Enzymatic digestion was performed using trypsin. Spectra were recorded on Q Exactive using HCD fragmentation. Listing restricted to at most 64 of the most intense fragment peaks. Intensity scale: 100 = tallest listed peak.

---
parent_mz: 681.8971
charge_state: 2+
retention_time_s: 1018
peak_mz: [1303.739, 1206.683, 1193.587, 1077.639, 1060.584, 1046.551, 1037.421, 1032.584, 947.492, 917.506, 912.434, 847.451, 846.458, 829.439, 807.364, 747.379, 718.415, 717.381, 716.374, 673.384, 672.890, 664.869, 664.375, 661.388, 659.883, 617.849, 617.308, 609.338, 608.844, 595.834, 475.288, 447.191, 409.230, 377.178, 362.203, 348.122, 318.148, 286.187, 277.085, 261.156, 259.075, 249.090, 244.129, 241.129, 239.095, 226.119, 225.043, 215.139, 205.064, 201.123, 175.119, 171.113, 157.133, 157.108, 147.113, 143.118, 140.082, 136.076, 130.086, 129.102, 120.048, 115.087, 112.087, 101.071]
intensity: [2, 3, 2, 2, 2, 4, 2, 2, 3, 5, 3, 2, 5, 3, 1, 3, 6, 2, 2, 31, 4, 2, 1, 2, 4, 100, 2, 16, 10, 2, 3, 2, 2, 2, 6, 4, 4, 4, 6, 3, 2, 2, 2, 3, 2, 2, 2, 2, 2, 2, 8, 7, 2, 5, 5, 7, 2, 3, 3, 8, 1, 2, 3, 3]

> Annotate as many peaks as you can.
147.113 → y1
475.288 → y8^2
1077.639 → y9
1206.683 → y10
747.379 → b6
947.492 → b8
1060.584 → b9
608.844 → b10^2
129.102 → y1-H2O
130.086 → y1-NH3
286.187 → y2-NH3
1032.584 → a9
672.890 → precursor-H2O^2
673.384 → precursor-NH3^2
101.071 → imm Q
112.087 → imm R-NH3
136.076 → imm Y

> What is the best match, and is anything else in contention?
REQGLYVTIRK (confidence 0.99)
Apparently also in the isolation window: AVM[+15.9949]EAQGSVLTNK (2+), giving b2 171.113, y2 261.156, b3 318.148, y3 362.203, b4 447.191, y6 661.388, y9 917.506, y10 1046.551, y11 1193.587